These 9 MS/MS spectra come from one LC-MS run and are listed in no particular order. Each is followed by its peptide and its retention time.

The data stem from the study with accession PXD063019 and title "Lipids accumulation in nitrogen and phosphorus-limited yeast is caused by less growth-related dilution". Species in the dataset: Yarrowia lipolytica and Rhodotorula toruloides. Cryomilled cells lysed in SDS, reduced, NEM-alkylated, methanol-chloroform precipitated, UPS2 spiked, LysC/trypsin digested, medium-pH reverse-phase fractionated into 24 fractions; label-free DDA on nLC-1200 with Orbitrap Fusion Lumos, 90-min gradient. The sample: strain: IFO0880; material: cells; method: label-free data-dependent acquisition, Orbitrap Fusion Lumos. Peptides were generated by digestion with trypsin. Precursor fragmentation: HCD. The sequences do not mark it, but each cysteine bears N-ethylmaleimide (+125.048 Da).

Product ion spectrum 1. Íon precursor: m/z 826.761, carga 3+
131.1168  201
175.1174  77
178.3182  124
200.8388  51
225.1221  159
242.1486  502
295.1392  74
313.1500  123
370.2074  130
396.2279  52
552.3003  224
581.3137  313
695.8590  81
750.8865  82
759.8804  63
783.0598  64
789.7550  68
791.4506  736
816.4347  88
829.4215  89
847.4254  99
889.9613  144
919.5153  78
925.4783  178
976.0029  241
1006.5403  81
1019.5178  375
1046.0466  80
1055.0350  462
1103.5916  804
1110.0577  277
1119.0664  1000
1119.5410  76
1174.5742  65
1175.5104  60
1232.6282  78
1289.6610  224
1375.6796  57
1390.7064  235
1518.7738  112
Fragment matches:
175.1174  y1
225.1221  b2-NH3
242.1486  b2
295.1392  int. PSQ-H2O
313.1500  int. PSQ
370.2074  b3
396.2279  y7²⁺
552.3003  y10²⁺
581.3137  y5
695.8590  y13²⁺
750.8865  y14-H2O²⁺
759.8804  y14²⁺
791.4506  y7
816.4347  y15²⁺
829.4215  b8-H2O
847.4254  b8
889.9613  y16²⁺
919.5153  y8
925.4783  y17²⁺
976.0029  y18²⁺
1006.5403  y9
1019.5178  y19²⁺
1055.0350  y20²⁺
1103.5916  y10
1110.0577  y21-H2O²⁺
1119.0664  y21²⁺
1174.5742  y22-NH3²⁺
1232.6282  y11
1289.6610  y12
1375.6796  b13
1390.7064  y13
1518.7738  y14
Best match: LQQASTAFLQTGEPSQPLPATHR
Match probability: 99%
Eluted at 55.4 min

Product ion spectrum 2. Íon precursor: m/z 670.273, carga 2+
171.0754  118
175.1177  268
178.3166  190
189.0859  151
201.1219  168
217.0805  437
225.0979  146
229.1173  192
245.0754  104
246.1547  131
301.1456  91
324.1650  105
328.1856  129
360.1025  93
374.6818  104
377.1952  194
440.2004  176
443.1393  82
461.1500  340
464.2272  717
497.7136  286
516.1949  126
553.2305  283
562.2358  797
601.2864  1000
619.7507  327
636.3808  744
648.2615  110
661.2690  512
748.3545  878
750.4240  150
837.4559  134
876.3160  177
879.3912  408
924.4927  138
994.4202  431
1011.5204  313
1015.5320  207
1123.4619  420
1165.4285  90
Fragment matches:
175.1177  y1
189.0859  a2
217.0805  b2
225.0979  int. HS
245.0754  int. DE
246.1547  y2
301.1456  y5²⁺
360.1025  int. DED
374.6818  y6²⁺
377.1952  y3
440.2004  y7²⁺
443.1393  b4-H2O
461.1500  b4
464.2272  y4
497.7136  y8²⁺
553.2305  y9-H2O²⁺
562.2358  y9²⁺
601.2864  y5
619.7507  y10²⁺
661.2690  p-H2O²⁺
748.3545  y6
876.3160  b7
879.3912  y7
994.4202  y8
1123.4619  y9
1165.4285  b10
Best match: TDEDMFHSMAR
Match probability: 99%
Probably co-isolated: DLVSSSNPPPVAR, charge 2, m/z 669.85; its peaks: b2 229.1173, b3 328.1856, y6 636.3808, y7 750.4240, y8 837.4559, y9 924.4927, y10 1011.5204
Eluted at 41.7 min

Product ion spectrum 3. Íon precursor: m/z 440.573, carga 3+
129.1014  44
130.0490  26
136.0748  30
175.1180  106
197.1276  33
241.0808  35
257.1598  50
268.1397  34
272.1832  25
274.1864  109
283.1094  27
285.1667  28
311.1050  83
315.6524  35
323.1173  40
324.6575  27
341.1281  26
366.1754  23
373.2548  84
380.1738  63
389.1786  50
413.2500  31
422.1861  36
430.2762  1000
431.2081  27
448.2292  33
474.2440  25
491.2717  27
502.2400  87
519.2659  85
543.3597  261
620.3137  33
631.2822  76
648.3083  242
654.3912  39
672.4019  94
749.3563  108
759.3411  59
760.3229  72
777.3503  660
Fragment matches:
136.0748  imm(Y)
175.1180  y1
257.1598  y2-NH3
268.1397  b2-NH3
272.1832  y5²⁺
274.1864  y2
285.1667  b2
315.6524  b5-H2O²⁺
324.6575  b5²⁺
373.2548  y3
380.1738  b6-H2O²⁺
389.1786  b6²⁺
413.2500  y4-NH3
430.2762  y4
448.2292  b3
491.2717  a4
502.2400  b4-NH3
519.2659  b4
543.3597  y5
620.3137  a5
631.2822  b5-NH3
648.3083  b5
654.3912  y6-H2O
672.4019  y6
749.3563  a6
759.3411  b6-H2O
760.3229  b6-NH3
777.3503  b6
Best match: QRYAEEIGVVR
Match probability: 99%
Eluted at 36.3 min

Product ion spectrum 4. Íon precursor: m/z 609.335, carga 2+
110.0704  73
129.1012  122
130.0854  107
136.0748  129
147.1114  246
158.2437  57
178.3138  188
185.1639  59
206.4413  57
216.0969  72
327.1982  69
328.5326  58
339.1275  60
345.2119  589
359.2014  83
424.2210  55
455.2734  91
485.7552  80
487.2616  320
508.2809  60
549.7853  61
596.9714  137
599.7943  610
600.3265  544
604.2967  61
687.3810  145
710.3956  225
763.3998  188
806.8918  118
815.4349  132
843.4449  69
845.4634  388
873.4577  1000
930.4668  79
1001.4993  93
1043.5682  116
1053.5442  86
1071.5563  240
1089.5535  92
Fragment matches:
129.1012  y1-H2O
130.0854  y1-NH3
136.0748  imm(Y)
147.1114  y1
327.1982  y3-H2O
345.2119  y3
455.2734  b4
485.7552  b9²⁺
508.2809  y4
600.3265  p-H2O²⁺
710.3956  b7
763.3998  y7
845.4634  a8
873.4577  b8
1043.5682  a10
1053.5442  b10-H2O
1071.5563  b10
Best match: ALNRPASYPTK
Match probability: 98%
Eluted at 21.3 min

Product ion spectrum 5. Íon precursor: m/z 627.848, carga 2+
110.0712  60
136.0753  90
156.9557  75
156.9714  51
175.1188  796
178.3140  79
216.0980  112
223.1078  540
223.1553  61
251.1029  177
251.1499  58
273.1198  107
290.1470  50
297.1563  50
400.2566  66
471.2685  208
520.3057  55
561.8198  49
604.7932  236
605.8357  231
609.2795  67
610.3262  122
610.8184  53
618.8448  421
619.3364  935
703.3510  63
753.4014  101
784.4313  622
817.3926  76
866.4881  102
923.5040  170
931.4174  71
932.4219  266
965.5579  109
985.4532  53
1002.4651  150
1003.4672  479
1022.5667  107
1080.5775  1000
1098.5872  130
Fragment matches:
175.1188  y1
216.0980  b2
273.1198  y2-NH3
290.1470  y2
297.1563  b3-H2O
471.2685  b4
520.3057  y9²⁺
561.8198  y10-H2O²⁺
618.8448  p-H2O²⁺
619.3364  p-NH3²⁺
753.4014  b7
784.4313  y7
866.4881  b8
923.5040  y8-NH3
965.5579  b9
1022.5667  y9-NH3
1080.5775  b10
Best match: NTVRPGQLVDR
Match probability: 99%
Eluted at 28.1 min

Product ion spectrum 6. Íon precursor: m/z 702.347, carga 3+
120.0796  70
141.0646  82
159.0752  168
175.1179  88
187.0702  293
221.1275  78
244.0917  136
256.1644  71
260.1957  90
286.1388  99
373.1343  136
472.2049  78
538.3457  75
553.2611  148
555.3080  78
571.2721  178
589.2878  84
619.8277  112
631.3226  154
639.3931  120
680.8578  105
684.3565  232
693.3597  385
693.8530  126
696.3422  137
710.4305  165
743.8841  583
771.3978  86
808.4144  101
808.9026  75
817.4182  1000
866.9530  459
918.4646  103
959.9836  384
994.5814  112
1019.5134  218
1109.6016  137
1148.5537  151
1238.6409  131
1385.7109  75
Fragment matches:
120.0796  imm(F)
159.0752  a2
175.1179  y1
187.0702  b2
244.0917  b3
286.1388  int. GEV
373.1343  b4
472.2049  b5
538.3457  y4
555.3080  y10²⁺
619.8277  y11²⁺
639.3931  y5
684.3565  y12-H2O²⁺
693.3597  y12²⁺
696.3422  p-H2O³⁺
710.4305  y6
743.8841  y13²⁺
808.4144  y14-H2O²⁺
808.9026  y14-NH3²⁺
817.4182  y14²⁺
866.9530  y15²⁺
959.9836  y17²⁺
994.5814  y9
1109.6016  y10
1238.6409  y11
1385.7109  y12
Best match: GEGEVFTFEDGNLATHLIR
Match probability: 99%
Eluted at 76.7 min

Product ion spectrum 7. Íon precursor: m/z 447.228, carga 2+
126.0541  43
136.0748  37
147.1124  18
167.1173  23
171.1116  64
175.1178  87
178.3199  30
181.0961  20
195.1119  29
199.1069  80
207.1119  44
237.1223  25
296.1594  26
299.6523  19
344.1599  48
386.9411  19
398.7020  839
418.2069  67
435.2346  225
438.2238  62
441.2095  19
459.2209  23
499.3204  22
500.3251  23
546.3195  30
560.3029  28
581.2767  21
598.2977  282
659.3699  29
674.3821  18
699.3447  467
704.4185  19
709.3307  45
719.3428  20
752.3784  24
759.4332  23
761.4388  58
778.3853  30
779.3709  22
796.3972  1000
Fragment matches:
136.0748  imm(Y)
167.1173  a2
171.1116  int. PT-CO
175.1178  y1
181.0961  int. PT-H2O
195.1119  b2
199.1069  int. PT
296.1594  b3
299.6523  y4²⁺
398.7020  y6²⁺
418.2069  y3-NH3
435.2346  y3
438.2238  p-H2O²⁺
441.2095  b4-H2O
459.2209  b4
581.2767  y4-NH3
598.2977  y4
699.3447  y5
719.3428  b6
778.3853  y6-H2O
779.3709  y6-NH3
796.3972  y6
Best match: PPTYPYR
Match probability: 99%
Eluted at 27.1 min

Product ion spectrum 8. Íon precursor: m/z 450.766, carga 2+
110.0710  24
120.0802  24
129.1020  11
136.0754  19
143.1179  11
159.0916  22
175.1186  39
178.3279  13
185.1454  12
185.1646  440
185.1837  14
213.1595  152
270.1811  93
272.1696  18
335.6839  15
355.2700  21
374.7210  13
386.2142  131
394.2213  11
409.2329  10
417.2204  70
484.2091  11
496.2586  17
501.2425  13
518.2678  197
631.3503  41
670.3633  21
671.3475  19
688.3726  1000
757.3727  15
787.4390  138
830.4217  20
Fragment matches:
175.1186  y1
185.1646  a2
213.1595  b2
270.1811  b3
335.6839  y7-H2O²⁺
394.2213  y8²⁺
417.2204  y4
501.2425  y5-NH3
518.2678  y5
631.3503  y6
670.3633  y7-H2O
671.3475  y7-NH3
688.3726  y7
787.4390  y8
Best match: IVGLTGNAR
Match probability: 99%
Eluted at 33.8 min

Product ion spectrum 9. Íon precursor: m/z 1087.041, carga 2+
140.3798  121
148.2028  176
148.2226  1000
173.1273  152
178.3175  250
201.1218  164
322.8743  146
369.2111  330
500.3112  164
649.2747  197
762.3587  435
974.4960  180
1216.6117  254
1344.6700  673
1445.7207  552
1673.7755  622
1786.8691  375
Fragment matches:
173.1273  a2
201.1218  b2
369.2111  b4-H2O
500.3112  b5
649.2747  y5
762.3587  y6
1216.6117  y10
1344.6700  y12
1445.7207  y13
1673.7755  y14
1786.8691  y15
Best match: TVSVLCTGANQLVLEESER
Match probability: 99%
Eluted at 77.4 min